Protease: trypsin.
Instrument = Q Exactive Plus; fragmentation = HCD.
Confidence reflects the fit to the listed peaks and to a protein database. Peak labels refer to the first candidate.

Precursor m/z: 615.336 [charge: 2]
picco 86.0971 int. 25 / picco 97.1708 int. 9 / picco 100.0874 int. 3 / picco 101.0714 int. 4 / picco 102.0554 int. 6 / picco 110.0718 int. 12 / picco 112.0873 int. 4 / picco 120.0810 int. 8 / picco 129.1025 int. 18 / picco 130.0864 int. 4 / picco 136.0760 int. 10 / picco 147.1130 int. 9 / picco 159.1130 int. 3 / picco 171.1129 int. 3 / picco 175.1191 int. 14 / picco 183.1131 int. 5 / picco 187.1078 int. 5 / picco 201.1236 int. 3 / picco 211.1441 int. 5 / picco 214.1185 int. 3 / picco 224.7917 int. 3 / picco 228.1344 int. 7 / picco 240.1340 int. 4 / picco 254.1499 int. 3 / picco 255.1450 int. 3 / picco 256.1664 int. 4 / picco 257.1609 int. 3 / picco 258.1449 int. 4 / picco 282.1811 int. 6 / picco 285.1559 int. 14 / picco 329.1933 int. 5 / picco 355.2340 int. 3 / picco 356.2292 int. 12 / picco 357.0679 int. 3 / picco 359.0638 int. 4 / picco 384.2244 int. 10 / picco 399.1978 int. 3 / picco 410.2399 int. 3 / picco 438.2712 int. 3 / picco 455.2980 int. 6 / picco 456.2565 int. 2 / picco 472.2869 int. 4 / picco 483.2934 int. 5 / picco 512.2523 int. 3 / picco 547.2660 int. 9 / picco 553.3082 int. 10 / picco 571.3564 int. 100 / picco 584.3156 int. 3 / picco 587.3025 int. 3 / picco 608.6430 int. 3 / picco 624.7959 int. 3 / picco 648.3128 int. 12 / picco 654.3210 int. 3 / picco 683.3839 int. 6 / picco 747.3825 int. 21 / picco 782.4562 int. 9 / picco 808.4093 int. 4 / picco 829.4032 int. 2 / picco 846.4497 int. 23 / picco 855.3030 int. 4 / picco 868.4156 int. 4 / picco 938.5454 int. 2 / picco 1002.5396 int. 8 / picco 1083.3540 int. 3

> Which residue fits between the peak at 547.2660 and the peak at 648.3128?
The gap amounts to 101.0468; the matching residue is threonine (T) at residue mass 101.0477.

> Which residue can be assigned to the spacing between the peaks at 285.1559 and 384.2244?
The peaks are 99.0685 apart, matching valine (V) with residue mass 99.0684.

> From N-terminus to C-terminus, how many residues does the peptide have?
12 residues.

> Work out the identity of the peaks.
175.1191 (y1) | 547.2660 (y4) | 648.3128 (y5) | 747.3825 (y6) | 846.4497 (y7) | 1002.5396 (y9) | 228.1344 (b3) | 285.1559 (b4) | 384.2244 (b5) | 483.2934 (b6) | 584.3156 (y5-64) | 683.3839 (y6-64) | 782.4562 (y7-64) | 938.5454 (y9-64) | 101.0714 (a2) | 257.1609 (a4) | 356.2292 (a5) | 455.2980 (a6) | 214.1185 (int(GVG)) | 256.1664 (int(VGV)) | 355.2340 (int(VGVV)) | 112.0873 (imm. R-17)

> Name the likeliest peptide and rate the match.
{"AGVGVVVTPQM[Oxidation]R": "99%"}